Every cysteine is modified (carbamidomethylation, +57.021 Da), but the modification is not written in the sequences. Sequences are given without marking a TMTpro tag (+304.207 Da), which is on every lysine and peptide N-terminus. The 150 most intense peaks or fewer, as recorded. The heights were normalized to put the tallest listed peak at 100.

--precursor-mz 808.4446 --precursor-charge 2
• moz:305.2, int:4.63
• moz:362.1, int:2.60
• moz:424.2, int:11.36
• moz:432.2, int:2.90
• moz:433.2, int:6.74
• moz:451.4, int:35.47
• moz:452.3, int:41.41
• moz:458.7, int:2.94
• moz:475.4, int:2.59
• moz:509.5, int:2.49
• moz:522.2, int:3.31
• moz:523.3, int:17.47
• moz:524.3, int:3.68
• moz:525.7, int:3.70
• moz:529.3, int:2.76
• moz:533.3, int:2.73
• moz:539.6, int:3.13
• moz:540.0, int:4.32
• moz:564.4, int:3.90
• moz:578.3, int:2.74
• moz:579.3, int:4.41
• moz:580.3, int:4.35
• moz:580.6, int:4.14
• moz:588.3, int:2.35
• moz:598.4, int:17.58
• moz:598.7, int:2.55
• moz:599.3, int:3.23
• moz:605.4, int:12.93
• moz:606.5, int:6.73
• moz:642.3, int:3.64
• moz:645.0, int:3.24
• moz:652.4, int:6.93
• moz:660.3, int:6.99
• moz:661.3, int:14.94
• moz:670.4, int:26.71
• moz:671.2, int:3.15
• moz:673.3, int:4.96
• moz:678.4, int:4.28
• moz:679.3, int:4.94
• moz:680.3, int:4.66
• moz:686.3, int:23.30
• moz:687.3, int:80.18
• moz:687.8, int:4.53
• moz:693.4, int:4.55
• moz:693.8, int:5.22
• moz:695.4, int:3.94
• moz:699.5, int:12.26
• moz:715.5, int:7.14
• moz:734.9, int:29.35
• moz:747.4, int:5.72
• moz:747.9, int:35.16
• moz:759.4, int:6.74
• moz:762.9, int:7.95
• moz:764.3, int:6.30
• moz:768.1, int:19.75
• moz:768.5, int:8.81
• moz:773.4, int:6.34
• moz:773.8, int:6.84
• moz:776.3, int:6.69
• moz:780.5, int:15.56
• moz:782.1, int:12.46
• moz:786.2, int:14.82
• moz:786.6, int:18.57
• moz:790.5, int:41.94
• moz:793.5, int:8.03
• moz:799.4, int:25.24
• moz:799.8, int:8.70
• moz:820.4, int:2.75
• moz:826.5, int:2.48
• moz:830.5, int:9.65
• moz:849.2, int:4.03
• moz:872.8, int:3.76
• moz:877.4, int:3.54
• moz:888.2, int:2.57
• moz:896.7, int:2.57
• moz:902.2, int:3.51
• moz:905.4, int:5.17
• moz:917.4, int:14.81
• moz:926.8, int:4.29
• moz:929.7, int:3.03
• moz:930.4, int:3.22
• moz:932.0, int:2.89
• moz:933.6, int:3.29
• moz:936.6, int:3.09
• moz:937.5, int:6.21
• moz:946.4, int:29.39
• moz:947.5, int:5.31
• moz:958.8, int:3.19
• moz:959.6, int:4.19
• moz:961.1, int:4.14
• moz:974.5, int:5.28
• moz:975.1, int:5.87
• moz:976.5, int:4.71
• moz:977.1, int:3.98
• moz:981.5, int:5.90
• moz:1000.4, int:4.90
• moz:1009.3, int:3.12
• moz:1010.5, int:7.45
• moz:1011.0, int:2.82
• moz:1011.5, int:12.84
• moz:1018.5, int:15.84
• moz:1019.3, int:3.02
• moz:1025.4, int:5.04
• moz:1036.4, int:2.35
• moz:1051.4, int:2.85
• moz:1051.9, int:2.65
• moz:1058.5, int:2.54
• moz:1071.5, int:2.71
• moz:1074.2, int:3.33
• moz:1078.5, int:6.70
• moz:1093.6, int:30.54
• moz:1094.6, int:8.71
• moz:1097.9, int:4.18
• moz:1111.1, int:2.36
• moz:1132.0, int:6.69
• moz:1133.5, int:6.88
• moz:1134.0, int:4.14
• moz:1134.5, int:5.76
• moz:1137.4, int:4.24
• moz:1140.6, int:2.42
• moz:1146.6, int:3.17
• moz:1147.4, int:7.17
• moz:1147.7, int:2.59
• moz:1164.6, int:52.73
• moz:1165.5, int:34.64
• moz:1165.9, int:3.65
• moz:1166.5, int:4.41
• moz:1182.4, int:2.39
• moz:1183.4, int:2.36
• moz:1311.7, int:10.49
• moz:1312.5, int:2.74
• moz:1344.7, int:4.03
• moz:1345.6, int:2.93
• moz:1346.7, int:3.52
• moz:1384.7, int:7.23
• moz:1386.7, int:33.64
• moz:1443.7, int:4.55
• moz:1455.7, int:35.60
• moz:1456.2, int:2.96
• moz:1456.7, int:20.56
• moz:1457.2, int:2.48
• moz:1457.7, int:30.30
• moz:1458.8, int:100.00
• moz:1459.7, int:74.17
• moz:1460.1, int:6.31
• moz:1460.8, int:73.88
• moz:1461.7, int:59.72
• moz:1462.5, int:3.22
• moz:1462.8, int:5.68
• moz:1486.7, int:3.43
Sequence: FAFCSTFK
Est. probability: 99%
Other contenders: none close
Chemical formula: C64[13C]14H116N12[15N]4O18S
Precursor mass error: +1.3 ppm
Matched intensity: 25%
Backbone bonds with an ion: 7 of 7
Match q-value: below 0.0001
Source protein: Beta-lactamase (KY5_7896c, A0A291QN41)
Location: 92-99
Explained peaks: {"424.2": "a1", "451.4": "y1", "452.3": "b1", "523.3": "b2", "524.3": "b2 isotope", "598.4": "y2", "652.4": "b3-18", "670.4": "b3", "671.2": "b3 isotope", "699.5": "y3", "768.5": "y4-18", "786.6": "y4", "799.4": "p-18(2+)", "830.5": "b4", "917.4": "b5", "946.4": "y5", "947.5": "y5 isotope", "1000.4": "b6-18", "1018.5": "b6", "1093.6": "y6", "1094.6": "y6 isotope", "1146.6": "y7-18", "1164.6": "y7"}

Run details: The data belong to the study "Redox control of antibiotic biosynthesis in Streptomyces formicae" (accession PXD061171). The material is from Streptomyces formicae. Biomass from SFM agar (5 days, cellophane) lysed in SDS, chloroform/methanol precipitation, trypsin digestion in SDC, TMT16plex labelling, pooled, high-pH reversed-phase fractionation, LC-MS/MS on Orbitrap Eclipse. Experimental condition: material: whole-cell biomass; medium: SFM agar; time: 5 days growth. The protease here was trypsin. Fragmentation by CID; spectra measured on Orbitrap Eclipse. MS2 resolution: low (0.5 m/z tolerance).